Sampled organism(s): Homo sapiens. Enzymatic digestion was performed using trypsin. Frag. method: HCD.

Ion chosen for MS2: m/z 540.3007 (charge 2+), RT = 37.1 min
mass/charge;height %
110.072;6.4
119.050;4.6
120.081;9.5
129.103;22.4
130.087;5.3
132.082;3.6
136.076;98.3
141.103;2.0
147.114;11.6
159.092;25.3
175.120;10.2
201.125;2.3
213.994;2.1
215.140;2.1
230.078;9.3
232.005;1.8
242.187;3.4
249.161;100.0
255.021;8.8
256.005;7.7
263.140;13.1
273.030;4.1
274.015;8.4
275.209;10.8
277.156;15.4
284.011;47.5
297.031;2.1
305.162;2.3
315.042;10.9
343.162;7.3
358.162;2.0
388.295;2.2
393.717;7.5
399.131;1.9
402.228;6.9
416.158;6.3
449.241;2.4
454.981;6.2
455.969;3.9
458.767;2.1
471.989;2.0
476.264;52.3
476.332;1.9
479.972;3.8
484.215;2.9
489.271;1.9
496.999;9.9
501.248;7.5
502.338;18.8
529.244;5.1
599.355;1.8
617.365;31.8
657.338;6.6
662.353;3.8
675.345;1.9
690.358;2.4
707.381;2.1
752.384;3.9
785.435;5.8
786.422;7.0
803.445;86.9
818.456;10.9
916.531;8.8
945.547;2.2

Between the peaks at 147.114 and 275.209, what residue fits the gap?
They sit 128.095 apart, and that matches lysine (K) (residue mass 128.095).

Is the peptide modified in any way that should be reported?
Yes, this peptide has deamidation on N4.

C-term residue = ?
K, lysine.

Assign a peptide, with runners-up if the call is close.
* YLWN[+0.9840]NIKK (very high)

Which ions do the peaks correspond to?
147.114 = y(1), 275.209 = y(2), 388.295 = y(3), 502.338 = y(4), 617.365 = y(5), 803.445 = y(6), 402.228 = y(6)²⁺, 916.531 = y(7), 458.767 = y(7)²⁺, 277.156 = b(2), 129.103 = y(1)-H2O, 130.087 = y(1)-NH3, 786.422 = y(6)-NH3, 393.717 = y(6)-NH3²⁺, 249.161 = a(2), 230.078 = internal N[+0.9840]N, 242.187 = internal IK, 343.162 = internal N[+0.9840]NI, 416.158 = internal WN[+0.9840]N, 529.244 = internal LWN[+0.9840]N, 136.076 = immonium Y, 159.092 = immonium W

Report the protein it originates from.
Calpain small subunit 2 (CAPNS2, Q96L46), residues 146 to 153.

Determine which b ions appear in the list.
b2.